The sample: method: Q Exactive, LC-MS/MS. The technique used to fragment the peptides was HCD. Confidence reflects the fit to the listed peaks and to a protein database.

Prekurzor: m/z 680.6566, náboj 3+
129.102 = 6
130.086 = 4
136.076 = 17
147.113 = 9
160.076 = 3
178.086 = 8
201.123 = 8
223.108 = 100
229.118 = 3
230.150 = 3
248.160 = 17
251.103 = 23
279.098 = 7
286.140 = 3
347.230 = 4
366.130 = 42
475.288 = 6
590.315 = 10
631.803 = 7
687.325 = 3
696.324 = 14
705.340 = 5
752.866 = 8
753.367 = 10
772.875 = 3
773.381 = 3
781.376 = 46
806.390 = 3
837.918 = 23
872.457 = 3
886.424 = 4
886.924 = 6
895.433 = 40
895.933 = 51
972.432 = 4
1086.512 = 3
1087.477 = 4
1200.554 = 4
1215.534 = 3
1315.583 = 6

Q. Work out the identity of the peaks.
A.
129.102 → y1-18
130.086 → y1-17
136.076 → imm. Y
147.113 → y1
201.123 → internal VT
223.108 → a2
229.118 → internal DL
230.150 → y2-18
248.160 → y2
251.103 → b2
279.098 → internal YD
286.140 → internal DLG
347.230 → y3
366.130 → b3
475.288 → y4
590.315 → y5
631.803 → y11^2
687.325 → y6-18
696.324 → y12^2
705.340 → y6
752.866 → y13^2
753.367 → y13^2 13C
781.376 → y14^2
806.390 → y7
837.918 → y15^2
886.424 → y16-18^2
886.924 → y16-17^2
895.433 → y16^2
895.933 → y16^2 13C

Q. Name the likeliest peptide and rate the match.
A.
1. SYDLGIENRDATN[Deamidated]DQVTK (very high)

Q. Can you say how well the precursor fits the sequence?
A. The error is +1.8 ppm relative to the theoretical m/z of 680.6554.

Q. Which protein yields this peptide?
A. Isocitrate dehydrogenase [NADP] cytoplasmic (IDH1, O75874), residues 41 to 58.

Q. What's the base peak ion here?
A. That's a2 at m/z 223.108, in other words the first 2 residues (SY), charge 1+, minus CO.